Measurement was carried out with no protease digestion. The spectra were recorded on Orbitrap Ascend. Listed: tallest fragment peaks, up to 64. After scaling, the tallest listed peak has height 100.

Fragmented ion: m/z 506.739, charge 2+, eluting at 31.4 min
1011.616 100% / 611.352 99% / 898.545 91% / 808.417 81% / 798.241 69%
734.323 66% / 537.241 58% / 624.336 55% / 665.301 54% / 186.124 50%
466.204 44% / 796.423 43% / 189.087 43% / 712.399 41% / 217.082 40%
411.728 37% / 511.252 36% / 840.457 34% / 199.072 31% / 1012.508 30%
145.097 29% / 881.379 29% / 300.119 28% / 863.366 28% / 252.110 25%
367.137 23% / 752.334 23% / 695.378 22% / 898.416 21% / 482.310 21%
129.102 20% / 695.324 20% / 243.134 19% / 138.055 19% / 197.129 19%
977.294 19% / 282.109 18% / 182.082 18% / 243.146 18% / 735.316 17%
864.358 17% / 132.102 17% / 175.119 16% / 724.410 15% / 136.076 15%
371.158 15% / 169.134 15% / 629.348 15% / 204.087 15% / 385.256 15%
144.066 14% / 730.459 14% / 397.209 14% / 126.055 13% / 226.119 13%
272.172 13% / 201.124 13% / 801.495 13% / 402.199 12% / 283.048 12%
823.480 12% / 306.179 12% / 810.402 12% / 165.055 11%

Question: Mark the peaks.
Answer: 132.102 y1, 252.110 b2, 367.137 b3, 466.204 b4, 537.241 b5, 665.301 b6, 752.334 b7, 881.379 b8, 243.134 y2-H2O, 734.323 b7-H2O, 863.366 b8-H2O

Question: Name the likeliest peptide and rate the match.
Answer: NHDVAQSEI - secure, 99%

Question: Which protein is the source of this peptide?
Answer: Probable E3 ubiquitin-protein ligase HERC1 (HERC1, Q15751), residues 2495 to 2503.